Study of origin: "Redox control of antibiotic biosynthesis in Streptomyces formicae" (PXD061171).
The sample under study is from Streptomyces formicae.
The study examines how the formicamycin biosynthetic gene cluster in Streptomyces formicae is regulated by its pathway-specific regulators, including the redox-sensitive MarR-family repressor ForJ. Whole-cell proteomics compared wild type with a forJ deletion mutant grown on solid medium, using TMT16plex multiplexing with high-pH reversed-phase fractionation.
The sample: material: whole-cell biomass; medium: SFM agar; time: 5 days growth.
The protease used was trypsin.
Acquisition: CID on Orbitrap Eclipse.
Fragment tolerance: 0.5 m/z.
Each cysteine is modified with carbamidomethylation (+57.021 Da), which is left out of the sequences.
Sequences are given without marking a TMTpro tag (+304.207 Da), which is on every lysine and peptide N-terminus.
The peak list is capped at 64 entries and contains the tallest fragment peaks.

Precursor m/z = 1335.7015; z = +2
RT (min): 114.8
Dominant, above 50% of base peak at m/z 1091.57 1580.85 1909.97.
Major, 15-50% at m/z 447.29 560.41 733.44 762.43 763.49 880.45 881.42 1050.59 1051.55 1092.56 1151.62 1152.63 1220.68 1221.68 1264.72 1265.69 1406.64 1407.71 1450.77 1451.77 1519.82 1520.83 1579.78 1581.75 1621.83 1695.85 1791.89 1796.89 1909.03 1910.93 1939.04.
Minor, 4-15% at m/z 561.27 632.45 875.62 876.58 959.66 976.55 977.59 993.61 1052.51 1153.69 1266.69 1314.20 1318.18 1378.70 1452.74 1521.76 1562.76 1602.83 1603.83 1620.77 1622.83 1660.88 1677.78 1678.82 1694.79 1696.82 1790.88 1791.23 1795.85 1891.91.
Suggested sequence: AALSDLTDEWLTGLFTAAEVSR
Assignment confidence: 0.99
Chemical formula: C113[13C]7H189N27[15N]2O39
Monoisotopic mass: 2669.3873 Da
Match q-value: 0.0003
From protein: Bifunctional uridylyltransferase/uridylyl-removing enzyme (glnD, A0A291QGY9)
Annotation: 447.29 b2 | 560.41 b3 | 561.27 y5 | 632.45 y6 | 733.44 y7 | 762.43 b5 | 763.49 b5 M+1 | 875.62 b6 | 876.58 b6 M+1 | 880.45 y8 | 881.42 y8 M+1 | 976.55 b7 | 977.59 b7 M+1 | 993.61 y9 | 1050.59 y10 | 1091.57 b8 | 1092.56 b8 M+1 | 1151.62 y11 | 1220.68 b9 | 1221.68 b9 M+1 | 1264.72 y12 | 1265.69 y12 M+1 | 1378.70 a10 | 1406.64 b10 | 1450.77 y13 | 1519.82 b11 | 1562.76 y14-NH3 | 1579.78 y14 | 1602.83 b12-H2O | 1620.77 b12 | 1660.88 b13-NH3 | 1677.78 b13 or y15-NH3 | 1694.79 y15 | 1790.88 b14 | 1795.85 y16 | 1891.91 y17-NH3 | 1909.03 y17